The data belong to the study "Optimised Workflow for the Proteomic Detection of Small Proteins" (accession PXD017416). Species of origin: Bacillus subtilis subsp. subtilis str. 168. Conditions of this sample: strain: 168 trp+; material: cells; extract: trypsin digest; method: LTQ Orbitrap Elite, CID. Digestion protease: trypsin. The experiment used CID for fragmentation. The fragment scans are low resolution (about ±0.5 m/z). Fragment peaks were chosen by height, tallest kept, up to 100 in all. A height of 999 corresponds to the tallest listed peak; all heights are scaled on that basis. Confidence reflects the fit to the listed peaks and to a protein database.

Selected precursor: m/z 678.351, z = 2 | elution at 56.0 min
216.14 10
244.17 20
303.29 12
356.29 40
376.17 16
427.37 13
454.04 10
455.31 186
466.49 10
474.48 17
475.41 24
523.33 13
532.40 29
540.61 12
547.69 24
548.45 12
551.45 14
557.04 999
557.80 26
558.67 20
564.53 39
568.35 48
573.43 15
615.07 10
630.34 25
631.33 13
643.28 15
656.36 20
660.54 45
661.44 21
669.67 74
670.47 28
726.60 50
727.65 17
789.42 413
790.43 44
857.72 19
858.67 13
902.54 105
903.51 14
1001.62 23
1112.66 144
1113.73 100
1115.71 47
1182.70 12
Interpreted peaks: none made
Match: unidentified
Neutral mass: 1354.687 Da